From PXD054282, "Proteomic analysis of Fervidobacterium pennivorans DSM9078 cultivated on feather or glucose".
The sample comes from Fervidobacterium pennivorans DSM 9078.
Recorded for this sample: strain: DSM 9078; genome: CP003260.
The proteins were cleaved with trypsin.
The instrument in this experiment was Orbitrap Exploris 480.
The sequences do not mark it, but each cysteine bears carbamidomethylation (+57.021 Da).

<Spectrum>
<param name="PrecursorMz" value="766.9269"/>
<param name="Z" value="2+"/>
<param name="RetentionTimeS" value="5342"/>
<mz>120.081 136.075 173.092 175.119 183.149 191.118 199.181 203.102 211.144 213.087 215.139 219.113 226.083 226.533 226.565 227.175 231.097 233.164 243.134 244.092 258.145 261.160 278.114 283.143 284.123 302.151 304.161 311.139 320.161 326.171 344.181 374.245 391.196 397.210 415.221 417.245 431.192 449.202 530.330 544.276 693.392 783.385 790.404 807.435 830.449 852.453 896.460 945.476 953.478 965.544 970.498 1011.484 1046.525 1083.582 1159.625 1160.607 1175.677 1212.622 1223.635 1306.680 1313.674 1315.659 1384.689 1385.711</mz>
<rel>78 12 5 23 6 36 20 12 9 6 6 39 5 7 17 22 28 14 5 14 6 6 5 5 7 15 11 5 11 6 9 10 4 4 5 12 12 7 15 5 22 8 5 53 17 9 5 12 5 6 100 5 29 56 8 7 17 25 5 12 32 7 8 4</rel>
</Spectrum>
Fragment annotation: y8 = 830.449, y9 +D = 945.476, y10 +T = 1046.525, y11 +I = 1159.625, y12 +F = 1306.680, b2 +LI = 227.175, b3 +F = 374.245, a2 = 199.181, imm F = 120.081
Shortlist:
- LIFITDGGMVIRPT 70%
Precursor neutral mass: 1531.839 Da